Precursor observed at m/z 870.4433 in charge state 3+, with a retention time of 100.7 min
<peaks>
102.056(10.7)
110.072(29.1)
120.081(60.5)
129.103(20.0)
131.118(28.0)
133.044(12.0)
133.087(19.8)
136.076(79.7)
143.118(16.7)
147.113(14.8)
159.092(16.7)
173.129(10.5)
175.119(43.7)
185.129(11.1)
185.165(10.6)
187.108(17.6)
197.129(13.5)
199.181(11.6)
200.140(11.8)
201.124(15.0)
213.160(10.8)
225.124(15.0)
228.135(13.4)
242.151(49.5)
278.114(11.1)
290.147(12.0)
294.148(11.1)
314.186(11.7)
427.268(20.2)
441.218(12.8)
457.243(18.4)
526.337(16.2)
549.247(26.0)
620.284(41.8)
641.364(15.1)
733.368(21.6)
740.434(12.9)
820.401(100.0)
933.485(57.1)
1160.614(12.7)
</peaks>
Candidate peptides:
1. DVK(gg)ALVDTGC(cam)LYNLISLAC(cam)VDR (firm, 99%)
Neutral mass: 2608.308 Da; Order taken from the database: D1-K3, A4-L5, D7-Y12, N13-L14, C19-V20
Fragment matches:
mz,ion
175.119,y1
290.147,y2
549.247,y4
620.284,y5
733.368,y6
820.401,y7
933.485,y8
1160.614,y10
457.243,b3
641.364,b5
740.434,b6
187.108,a2
173.129,internal IS-CO
185.129,internal AL
185.165,internal LV-CO
200.140,internal NL-CO
201.124,internal IS
213.160,internal LV
228.135,internal NL
278.114,internal YN
314.186,internal K(gg)A
427.268,internal K(gg)AL
526.337,internal VK(gg)AL
133.044,immonium C(cam)
136.076,immonium Y

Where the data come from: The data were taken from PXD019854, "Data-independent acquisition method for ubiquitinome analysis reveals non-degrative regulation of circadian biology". Organism of origin: Homo sapiens. The sample: strain: U2OS; material: cells; treatment: MG132 (proteasome inhibitor); dose: 10 µM; time: 4 h; medium: DMEM with 10% fetal bovine serum; extract: diGly (K-ε-GG) antibody enrichment; fraction: pool P1. The peptides result from digestion with trypsin. Instrument: Q Exactive; fragmentation: HCD.